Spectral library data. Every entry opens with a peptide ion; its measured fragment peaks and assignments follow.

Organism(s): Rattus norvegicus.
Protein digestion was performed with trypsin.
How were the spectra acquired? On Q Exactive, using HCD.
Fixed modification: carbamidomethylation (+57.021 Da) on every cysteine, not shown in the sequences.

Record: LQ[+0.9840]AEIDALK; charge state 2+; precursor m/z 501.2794
141.102 8
143.117 9
147.112 27 y1
154.097 8
155.081 33
169.097 8
172.108 17
173.129 14
175.119 44
182.093 9
183.077 15
183.113 9
185.165 9
187.108 11
189.087 12
197.129 10
201.087 11
201.123 37
205.097 7
215.139 69 a2
217.081 13
227.102 7
229.118 12
243.134 41 b2
249.160 52
255.145 11
260.197 9 y2
272.172 67
274.104 10
277.155 15
294.180 9
297.120 25
298.103 8
300.155 12 internal IDA
315.130 8
331.233 16 y3
382.207 7
383.191 15
398.207 8
398.709 12
409.230 36
410.206 28
411.188 20
429.200 9 internal AEID
446.260 11 y4
496.246 10
524.247 9
545.271 11
546.274 11
559.343 15 y5
573.263 23
574.268 24
579.337 49
688.385 8 y6
708.374 25
709.383 28
759.425 64 y7
778.394 9
795.409 76
796.412 100
870.451 8 y8-H2O
888.469 22 y8
908.493 11
909.494 19
Conf.: very high, 99%

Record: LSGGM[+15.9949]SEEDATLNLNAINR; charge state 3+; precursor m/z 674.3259
147.113 27
157.134 18 internal AI-CO
158.093 11 y1-NH3
159.092 21
166.062 11
173.129 54 a2
175.119 50 y1
185.129 23 internal AI
185.165 30
187.145 14 internal TL-CO
199.108 33
200.140 16 internal LN-CO
201.124 38 b2
212.645 11
213.160 12
215.140 17 internal TL
227.103 43
227.175 18
228.135 26 internal LN
229.156 12
251.150 34
260.107 18
260.197 23
284.160 14
288.203 22
289.160 24 y2
299.173 26 internal LNA
300.801 11
316.166 12
350.219 15
357.178 11
373.187 11
397.243 18
402.247 37 y3
415.255 20
429.250 23
460.311 11
473.284 37 y4
528.342 11
570.294 11 y5-NH3
574.778 37
587.326 94 y5
630.355 15
662.323 24
700.407 46 y6
745.361 31
788.448 15
789.452 17
797.433 22 y7-NH3
807.320 11 b8
814.454 100 y7
910.503 12 y8-NH3
917.497 25
922.490 37
923.471 11
927.535 24 y8
1000.554 11
1028.569 13
1051.494 18
1076.429 29 b11-H2O
1099.625 29 y10
1136.533 12
1148.554 27
1163.581 11
Conf.: very high, 99%

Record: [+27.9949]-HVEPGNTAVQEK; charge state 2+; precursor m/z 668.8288
147.113 9 y1
166.061 100 b1
166.075 8
175.118 7
184.534 6
210.984 6
214.343 6
237.135 25 a2
240.501 5
247.119 6 b2-H2O
258.145 7 y2-H2O
265.129 71 b2
286.225 5
300.805 8
359.030 8
366.178 14 a3
386.200 8 y3-H2O
387.190 6 y3-NH3
394.171 47 b3
395.734 5
404.213 8 y3
503.289 9 y4
846.429 9 y8
943.481 75 y9
1054.520 9 y10-H2O
1072.533 11 y10
Conf.: high, 90%